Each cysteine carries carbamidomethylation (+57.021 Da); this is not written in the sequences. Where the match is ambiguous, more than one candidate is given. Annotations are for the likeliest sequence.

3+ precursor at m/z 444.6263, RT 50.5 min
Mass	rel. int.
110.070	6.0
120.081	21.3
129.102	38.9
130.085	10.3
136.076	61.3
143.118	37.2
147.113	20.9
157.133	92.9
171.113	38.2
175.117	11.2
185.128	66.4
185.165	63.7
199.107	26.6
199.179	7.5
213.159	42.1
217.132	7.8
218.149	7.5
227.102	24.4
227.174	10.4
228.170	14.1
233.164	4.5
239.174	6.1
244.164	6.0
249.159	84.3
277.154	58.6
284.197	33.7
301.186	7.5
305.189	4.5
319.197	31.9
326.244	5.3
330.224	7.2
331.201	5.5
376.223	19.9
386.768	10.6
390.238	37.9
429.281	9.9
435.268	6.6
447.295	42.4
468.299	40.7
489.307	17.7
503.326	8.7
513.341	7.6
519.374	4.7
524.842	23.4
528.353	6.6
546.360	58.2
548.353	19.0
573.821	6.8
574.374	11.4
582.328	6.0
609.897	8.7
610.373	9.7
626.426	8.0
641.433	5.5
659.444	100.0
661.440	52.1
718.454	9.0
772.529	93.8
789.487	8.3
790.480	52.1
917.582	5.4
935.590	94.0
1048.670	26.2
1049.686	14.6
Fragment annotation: 659.444 -> y6+; 935.590 -> y8+; 772.529 -> y7+; 157.133 -> a2+; 249.159 -> int LY-CO; 185.128 -> b2+; 185.165 -> int VL-CO; 136.076 -> immonium Y; 277.154 -> int LY; 546.360 -> y5+; 447.295 -> y4+; 213.159 -> int VL; 468.299 -> y8++; 129.102 -> y1-H2O+; 171.113 -> int AV; 390.238 -> int LYL; 143.118 -> int AV-CO; 284.197 -> b3+; 319.197 -> y3+; 1048.670 -> y9+; 524.842 -> y9++; 147.113 -> y1+; 376.223 -> int VLY; 489.307 -> int VLYL; 228.170 -> int VK; 574.374 -> y10++; 386.768 -> y7++; 227.174 -> int LL; 130.085 -> y1-NH3+; 429.281 -> y4-H2O+; 609.897 -> y11++; 503.326 -> int LYLL; 199.179 -> int LL-CO; 218.149 -> y2+; 301.186 -> y3-H2O+; 330.224 -> y6++; 528.353 -> y5-H2O+; 641.433 -> y6-H2O+; 917.582 -> y8-H2O+; 326.244 -> int LLV
Assignment: LAVLYLLVKTAK
Certainty: almost certain, 99%
Elemental formula: C65H114N14O15
Calculated monoisotopic mass: 1330.8588 Da
Share of listed intensity explained: 81%
Order not fixed by the main ion series: none

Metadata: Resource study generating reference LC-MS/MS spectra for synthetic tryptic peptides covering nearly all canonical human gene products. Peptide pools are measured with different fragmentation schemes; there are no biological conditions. Sample details: run type: standard. Dissociation method: HCD. No biological sample was used; the peptides were synthesised.